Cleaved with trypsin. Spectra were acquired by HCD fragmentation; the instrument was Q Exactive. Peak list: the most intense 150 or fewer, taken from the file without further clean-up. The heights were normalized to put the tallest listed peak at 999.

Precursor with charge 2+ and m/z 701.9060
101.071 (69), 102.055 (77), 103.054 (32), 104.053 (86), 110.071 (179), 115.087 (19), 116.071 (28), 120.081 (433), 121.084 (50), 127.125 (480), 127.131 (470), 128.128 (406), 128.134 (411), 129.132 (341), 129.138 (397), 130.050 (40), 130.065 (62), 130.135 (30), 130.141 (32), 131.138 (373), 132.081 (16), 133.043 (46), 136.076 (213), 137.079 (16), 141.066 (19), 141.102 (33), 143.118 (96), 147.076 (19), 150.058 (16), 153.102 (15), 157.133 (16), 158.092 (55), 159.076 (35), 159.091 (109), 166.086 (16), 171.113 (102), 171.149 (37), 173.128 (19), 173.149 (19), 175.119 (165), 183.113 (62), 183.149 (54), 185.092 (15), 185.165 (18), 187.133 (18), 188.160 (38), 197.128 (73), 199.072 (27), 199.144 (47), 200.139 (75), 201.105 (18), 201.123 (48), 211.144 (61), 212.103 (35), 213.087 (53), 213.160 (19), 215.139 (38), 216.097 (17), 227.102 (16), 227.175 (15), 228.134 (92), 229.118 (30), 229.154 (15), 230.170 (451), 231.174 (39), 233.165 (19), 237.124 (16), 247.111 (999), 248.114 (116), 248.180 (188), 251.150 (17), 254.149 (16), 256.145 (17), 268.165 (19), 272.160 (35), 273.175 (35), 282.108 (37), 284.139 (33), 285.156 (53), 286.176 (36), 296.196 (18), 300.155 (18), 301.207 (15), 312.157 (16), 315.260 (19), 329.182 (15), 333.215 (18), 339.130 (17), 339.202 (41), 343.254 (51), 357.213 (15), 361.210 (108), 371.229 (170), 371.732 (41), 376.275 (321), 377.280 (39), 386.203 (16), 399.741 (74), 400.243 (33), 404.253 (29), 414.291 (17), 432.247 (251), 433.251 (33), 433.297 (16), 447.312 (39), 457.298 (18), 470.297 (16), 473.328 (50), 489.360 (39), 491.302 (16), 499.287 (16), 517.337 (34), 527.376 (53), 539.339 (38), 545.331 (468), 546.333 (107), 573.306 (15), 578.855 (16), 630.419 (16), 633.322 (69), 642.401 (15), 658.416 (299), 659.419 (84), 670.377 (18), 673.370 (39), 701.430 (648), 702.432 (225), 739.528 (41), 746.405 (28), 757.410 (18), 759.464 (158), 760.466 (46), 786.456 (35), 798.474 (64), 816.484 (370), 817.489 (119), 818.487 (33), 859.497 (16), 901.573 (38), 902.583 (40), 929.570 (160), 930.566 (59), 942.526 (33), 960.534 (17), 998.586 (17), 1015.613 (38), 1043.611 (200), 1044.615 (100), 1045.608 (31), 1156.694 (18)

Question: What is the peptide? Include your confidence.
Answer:
1. [TMT6plex]-MAIITGLNLPM (99%)

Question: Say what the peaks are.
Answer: 150.058 (y1), 247.111 (y2), 361.210 (b1), 432.247 (b2), 545.331 (b3), 658.416 (b4), 759.464 (b5), 816.484 (b6), 929.570 (b7), 1043.611 (b8), 1156.694 (b9), 798.474 (b6-H2O), 333.215 (a1), 404.253 (a2), 517.337 (a3), 630.419 (a4), 901.573 (a7), 1015.613 (a8), 254.149 (internal ITG-H2O), 272.160 (internal ITG), 285.156 (internal GLN), 386.203 (internal TGLN), 104.053 (immonium M), 230.170 (whole tag), 127.125 (tag reporter), 127.131 (tag reporter), 128.128 (tag reporter), 128.134 (tag reporter), 129.132 (tag reporter), 129.138 (tag reporter), 130.135 (tag reporter), 130.141 (tag reporter), 131.138 (tag reporter), 231.174 (whole tag+i), 248.114 (y2+i), 433.251 (b2+i), 546.333 (b3+i), 659.419 (b4+i), 760.466 (b5+i), 817.489 (b6+i), 818.487 (b6+2i), 902.583 (a7+i), 930.566 (b7+i), 1044.615 (b8+i)